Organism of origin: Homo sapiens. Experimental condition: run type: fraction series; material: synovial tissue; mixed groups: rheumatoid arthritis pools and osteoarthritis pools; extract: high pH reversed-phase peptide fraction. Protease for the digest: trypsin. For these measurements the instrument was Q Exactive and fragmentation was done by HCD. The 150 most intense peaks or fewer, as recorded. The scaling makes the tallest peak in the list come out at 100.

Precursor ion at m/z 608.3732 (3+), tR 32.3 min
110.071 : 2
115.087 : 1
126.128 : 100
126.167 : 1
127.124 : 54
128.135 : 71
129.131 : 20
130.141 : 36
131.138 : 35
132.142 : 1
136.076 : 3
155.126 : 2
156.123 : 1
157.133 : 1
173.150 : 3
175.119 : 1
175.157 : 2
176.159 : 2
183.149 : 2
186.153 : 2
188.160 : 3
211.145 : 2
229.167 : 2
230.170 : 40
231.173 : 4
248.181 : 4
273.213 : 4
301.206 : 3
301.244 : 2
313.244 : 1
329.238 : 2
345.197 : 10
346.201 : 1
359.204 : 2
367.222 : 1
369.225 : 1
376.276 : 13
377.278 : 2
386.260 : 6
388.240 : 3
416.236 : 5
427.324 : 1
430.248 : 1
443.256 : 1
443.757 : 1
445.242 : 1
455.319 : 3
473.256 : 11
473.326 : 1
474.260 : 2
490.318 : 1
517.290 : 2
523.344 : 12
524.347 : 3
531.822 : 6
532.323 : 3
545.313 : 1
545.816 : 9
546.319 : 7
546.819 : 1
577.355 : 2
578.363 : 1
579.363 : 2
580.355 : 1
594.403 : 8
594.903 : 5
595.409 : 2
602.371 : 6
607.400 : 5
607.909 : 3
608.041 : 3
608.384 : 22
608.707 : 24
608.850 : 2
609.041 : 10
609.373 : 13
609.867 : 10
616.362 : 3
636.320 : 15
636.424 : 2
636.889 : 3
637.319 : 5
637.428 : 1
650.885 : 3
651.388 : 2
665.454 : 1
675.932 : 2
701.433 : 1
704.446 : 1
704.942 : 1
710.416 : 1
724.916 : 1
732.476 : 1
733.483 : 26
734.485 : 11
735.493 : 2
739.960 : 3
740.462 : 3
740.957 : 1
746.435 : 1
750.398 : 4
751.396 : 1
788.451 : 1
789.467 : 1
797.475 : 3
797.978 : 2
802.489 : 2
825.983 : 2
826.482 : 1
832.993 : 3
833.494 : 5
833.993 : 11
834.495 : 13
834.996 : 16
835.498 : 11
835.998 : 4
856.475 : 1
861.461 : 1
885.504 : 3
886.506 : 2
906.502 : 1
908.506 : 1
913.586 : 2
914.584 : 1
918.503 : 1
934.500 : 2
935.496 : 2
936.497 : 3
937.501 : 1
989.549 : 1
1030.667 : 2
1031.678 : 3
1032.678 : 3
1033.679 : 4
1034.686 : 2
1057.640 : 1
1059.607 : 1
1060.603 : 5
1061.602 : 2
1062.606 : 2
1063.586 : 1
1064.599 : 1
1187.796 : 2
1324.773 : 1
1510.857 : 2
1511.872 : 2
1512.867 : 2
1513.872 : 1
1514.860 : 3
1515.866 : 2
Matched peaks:
376.276: y1 +K(+229.16)
523.344: y2 +F
636.424: y3 +I
733.483: y4 +P
1187.796: y6 +PK(+229.16)
594.403: y6^2
675.932: y7^2 +Y
704.446: y8^2 +G
739.960: y9^2 +A
345.197: b1 +(+229.16)-D
416.236: b2 +A
473.256: b3 +G
636.320: b4 +Y
545.816: b6^2 +PK(+229.16)
650.885: b8^2 +PI
388.240: a2
602.371: parent-18^3
665.454: internal-PK(+229.16)PI
136.076: immonium Y
230.170: tag ion
126.128: reporter
127.124: reporter
128.135: reporter
129.131: reporter
130.141: reporter
131.138: reporter
132.142: reporter iso1
231.173: tag ion iso1
346.201: b1 iso1
377.278: y1 iso1
474.260: b3 iso1
524.347: y2 iso1
546.319: b6^2 iso1
546.819: b6^2 iso2
594.903: y6^2 iso1
595.409: y6^2 iso2
637.319: b4 iso1
637.428: y3 iso1
651.388: b8^2 iso1
704.942: y8^2 iso1
734.485: y4 iso1
735.493: y4 iso2
740.462: y9^2 iso1
740.957: y9^2 iso2
Proposed peptide: (+229.16)-DAGYPK(+229.16)PIFK(+229.16)
Est. probability: 99%
Also possible: none in contention
Elemental formula: C79[13C]12H142N15[15N]3O20; Precursor mass error: +0.9 ppm; Intensity explained: 62%; Cleavages seen: 8 of 9; From protein: Proteoglycan 4 (PRG4, Q92954); Residues: 1225-1234; Protein's organism: Homo sapiens; Measured neutral mass: 1822.098 Da